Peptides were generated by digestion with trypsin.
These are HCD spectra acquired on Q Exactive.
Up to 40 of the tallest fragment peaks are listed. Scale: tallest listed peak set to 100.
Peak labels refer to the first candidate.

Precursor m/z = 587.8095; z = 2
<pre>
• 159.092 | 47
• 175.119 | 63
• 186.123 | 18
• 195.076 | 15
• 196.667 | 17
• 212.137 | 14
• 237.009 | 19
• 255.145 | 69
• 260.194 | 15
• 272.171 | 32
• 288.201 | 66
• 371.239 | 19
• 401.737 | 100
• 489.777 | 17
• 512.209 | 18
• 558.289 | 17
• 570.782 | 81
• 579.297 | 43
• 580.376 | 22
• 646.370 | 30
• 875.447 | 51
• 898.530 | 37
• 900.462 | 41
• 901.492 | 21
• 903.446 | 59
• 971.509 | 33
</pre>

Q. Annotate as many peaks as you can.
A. 175.119 y1 +R; 272.171 y2 +P; 371.239 y3 +V; 646.370 y5 +FQ; 401.737 y6^2 +R; 903.446 b7; 255.145 y2-NH3; 900.462 y7-NH3; 971.509 y8-NH3; 875.447 a7; 579.297 prec-NH3^2; 159.092 W immonium

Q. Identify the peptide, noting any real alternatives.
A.
#1 WADRFQVPR (99%)